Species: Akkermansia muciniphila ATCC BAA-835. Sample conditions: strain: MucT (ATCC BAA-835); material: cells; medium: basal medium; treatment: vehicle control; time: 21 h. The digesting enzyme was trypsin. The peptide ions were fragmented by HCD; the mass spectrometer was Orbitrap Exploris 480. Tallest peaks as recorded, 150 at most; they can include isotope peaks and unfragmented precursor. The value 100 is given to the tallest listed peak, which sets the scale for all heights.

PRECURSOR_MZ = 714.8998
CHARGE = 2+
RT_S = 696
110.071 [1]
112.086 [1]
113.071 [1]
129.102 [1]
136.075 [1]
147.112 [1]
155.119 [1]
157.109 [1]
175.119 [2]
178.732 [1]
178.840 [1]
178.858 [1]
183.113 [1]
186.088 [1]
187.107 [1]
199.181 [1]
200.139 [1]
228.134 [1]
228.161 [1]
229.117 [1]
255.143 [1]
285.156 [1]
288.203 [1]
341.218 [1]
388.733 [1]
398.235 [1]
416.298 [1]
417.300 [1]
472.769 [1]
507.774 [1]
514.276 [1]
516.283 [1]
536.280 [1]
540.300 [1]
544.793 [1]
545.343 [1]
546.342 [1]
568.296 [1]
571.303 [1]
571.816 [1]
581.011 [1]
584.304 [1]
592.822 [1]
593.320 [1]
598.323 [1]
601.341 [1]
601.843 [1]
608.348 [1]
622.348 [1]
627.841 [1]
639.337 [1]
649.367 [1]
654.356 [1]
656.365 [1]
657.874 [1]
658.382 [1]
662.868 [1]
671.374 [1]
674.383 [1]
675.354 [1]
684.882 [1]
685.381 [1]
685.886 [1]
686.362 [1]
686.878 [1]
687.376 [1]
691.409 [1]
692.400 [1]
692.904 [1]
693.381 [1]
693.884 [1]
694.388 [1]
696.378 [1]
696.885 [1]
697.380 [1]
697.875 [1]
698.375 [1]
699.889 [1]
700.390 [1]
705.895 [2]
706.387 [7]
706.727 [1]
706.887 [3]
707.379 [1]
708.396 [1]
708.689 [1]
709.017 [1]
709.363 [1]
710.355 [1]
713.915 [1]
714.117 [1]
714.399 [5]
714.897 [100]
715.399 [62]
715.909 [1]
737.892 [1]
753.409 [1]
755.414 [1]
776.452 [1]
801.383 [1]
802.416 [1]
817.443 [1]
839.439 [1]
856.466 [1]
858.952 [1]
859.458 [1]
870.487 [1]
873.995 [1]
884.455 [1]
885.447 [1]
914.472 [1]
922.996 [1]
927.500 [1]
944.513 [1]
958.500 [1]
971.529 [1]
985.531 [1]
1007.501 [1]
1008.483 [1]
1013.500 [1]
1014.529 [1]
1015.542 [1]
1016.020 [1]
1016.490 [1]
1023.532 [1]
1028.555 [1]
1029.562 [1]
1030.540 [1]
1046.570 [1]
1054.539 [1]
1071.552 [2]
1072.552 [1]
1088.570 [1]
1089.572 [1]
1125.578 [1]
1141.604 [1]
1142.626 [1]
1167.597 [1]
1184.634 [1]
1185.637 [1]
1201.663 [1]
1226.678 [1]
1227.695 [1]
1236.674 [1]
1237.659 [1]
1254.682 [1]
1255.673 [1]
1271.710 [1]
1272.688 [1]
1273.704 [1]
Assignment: NLIGSGGREEKIR - very strong, 99%
Modifications: none
Molecular formula: C59H105N21O20
Precursor mass error: +0.4 ppm
Share of listed intensity explained: 90%
Bonds covered: 10 of 12
From protein: Peptide chain release factor 1 (prfA, B2UL99)
Location: 295-307
Taxon: Akkermansia muciniphila
Measured neutral mass: 1427.785 Da
Residues the ladder does not order: G6-R8
Peak annotations: y1 at 175.119; y2 at 288.203; y3 at 416.298; y4 at 545.343; y5 at 674.383; y8(2+) at 472.769; y9(2+) at 516.283; y10 at 1088.570; y10(2+) at 544.793; y11 at 1201.663; y11(2+) at 601.341; y12(2+) at 657.874; b2 at 228.134; b3 at 341.218; b4 at 398.235; b8 at 755.414; b9 at 884.455; b10 at 1013.500; b11 at 1141.604; b11(2+) at 571.303; b12 at 1254.682; b12(2+) at 627.841; y1-H2O at 157.109; y5-H2O at 656.365; y7-NH3 at 870.487; y8-NH3 at 927.500; y9-NH3 at 1014.529; y9-NH3(2+) at 507.774; y10-NH3 at 1071.552; y10-NH3(2+) at 536.280; y11-NH3 at 1184.634; y11-NH3(2+) at 592.822; y12-NH3(2+) at 649.367; b12-H2O at 1236.674; b12-NH3 at 1237.659; a2 at 200.139; a9 at 856.466; a12 at 1226.678; precursor-H2O(2+) at 705.895; precursor-NH3(2+) at 706.387; precursor(2+) at 714.897; imm(R-NH3) at 112.086; y3 isotope at 417.300; y4 isotope at 546.342; y11-NH3(2+) isotope at 593.320; y11(2+) isotope at 601.843; precursor-NH3(2+) isotope at 706.887; precursor(2+) isotope at 715.399; y10-NH3 isotope at 1072.552; y10 isotope at 1089.572; y11-NH3 isotope at 1185.637